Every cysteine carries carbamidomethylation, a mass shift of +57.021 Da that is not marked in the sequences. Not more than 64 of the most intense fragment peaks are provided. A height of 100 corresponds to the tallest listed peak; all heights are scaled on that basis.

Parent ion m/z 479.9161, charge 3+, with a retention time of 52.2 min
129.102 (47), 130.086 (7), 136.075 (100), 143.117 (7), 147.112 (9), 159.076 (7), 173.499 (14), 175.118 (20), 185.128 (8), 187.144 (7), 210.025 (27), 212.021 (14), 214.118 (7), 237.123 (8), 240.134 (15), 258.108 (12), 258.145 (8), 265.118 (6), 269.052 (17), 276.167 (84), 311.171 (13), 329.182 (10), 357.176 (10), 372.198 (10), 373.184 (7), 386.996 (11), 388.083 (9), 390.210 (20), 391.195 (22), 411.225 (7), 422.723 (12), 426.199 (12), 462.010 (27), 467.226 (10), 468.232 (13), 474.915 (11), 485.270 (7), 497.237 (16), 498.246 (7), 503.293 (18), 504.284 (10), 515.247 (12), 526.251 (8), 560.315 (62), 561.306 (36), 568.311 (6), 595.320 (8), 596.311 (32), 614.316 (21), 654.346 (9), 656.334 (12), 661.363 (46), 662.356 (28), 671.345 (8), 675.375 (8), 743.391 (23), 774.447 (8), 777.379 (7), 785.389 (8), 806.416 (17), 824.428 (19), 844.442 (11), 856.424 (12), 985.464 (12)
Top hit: EKADAVYTGLNTR (confidence 99%)
PTMs: none | Chemical formula: C61H100N18O22 | Monoisotopic mass: 1436.7260 Da | Error: +0.4 ppm | Matched intensity: 52% | Residues whose order the peaks leave open: E1-K2, D4-A5
Fragment assignments: immonium Y = 136.08 | int TG = 159.08 | y1 = 175.12 | int YT-CO = 237.12 | b2-H2O = 240.13 | int ADA = 258.11 | b2 = 258.15 | int YT = 265.12 | y2 = 276.17 | b3-H2O = 311.17 | b3 = 329.18 | int ADAV = 357.18 | y3-H2O = 372.20 | y3-NH3 = 373.18 | y3 = 390.21 | b4-H2O = 426.20 | b9^2 = 468.23 | b5-H2O = 497.24 | y4 = 503.29 | b5 = 515.25 | y5 = 560.32 | b6 = 614.32 | y6 = 661.36 | b7 = 777.38 | y7-H2O = 806.42 | y7 = 824.43
Probable co-eluting peptide: KAAALEAMKDYTK, charge 3, m/z 480.59; its peaks: y1 = 147.11 | y3 = 411.23 | y4 = 526.25 | y5 = 654.35 | y6 = 785.39 | y7 = 856.42 | y8 = 985.46

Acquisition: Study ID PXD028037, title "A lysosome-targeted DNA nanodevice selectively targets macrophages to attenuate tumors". Organism of origin: Mus musculus. Enzymatic digestion was performed using trypsin. Instrument: Orbitrap Fusion Lumos (fragmentation by HCD).